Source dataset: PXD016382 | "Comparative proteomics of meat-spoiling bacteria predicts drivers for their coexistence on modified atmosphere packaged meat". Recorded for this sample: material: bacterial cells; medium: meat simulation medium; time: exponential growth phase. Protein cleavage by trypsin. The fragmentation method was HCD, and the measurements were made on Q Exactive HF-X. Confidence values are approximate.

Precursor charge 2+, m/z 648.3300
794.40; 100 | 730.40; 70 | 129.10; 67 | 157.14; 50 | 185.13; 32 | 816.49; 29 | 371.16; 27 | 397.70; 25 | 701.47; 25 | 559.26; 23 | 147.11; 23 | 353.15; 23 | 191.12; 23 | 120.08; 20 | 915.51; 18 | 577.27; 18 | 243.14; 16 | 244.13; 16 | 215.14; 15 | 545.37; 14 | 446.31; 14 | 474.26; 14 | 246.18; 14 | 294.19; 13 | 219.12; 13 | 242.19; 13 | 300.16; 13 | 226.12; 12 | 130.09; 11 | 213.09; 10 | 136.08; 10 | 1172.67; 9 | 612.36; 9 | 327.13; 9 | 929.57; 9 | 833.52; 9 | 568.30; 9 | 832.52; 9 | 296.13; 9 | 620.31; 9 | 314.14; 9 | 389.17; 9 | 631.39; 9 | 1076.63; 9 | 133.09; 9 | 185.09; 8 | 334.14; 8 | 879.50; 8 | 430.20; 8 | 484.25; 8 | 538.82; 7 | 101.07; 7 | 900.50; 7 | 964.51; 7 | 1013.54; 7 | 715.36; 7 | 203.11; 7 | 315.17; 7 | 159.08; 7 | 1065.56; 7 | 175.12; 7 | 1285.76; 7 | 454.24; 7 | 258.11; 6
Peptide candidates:
* ETTGLPEVFM(+15.99)R: very high
Modified residues: oxidation on M10; Bond coverage: 6 of 10; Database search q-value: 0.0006
Peak assignments: F immonium = 120.08, y1+ = 175.12, a2+ = 203.11, b2-H2O+ = 213.09, b3-H2O+ = 314.14, b4-H2O+ = 371.16, b4+ = 389.17, y6++ = 397.70, b5-H2O+ = 484.25, y4+ = 568.30, y6-CH4SO+ = 730.40, y6+ = 794.40, y8-CH4SO+ = 900.50, y8+ = 964.51, y9+ = 1065.56
Probable co-eluting peptide: LADTQKIENLDGVVTVVK (3+), giving y1+ = 147.11, b2+ = 185.13, y2+ = 246.18, b3+ = 300.16, y4+ = 446.31, y5+ = 545.37, y7+ = 701.47, y8+ = 816.49, b9+ = 1013.54, y11+ = 1172.67, y12+ = 1285.76